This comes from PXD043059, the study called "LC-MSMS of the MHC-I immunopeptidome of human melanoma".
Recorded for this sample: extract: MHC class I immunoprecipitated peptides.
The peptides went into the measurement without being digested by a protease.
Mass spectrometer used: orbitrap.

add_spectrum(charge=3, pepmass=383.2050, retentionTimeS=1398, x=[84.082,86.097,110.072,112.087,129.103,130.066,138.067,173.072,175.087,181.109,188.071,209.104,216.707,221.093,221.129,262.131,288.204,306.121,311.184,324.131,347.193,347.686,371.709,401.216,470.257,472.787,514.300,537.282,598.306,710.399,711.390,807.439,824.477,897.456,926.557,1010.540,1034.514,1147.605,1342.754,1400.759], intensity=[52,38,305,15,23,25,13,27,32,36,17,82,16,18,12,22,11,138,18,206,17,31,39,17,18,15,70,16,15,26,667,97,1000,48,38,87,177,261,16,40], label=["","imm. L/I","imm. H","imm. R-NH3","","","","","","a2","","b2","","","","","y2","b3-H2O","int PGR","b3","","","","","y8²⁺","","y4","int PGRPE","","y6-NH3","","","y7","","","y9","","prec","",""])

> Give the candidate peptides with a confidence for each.
HADPGRPERL (confident)

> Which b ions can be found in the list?
b2 and b3.

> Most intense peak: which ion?
Peak at m/z 824.477, assigned y7: the last 7 residues (PGRPERL), charge 1+.

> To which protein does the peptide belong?
DNA-(apurinic or apyrimidinic site) endonuclease 2 (APEX2, Q9UBZ4), residues 159 to 168.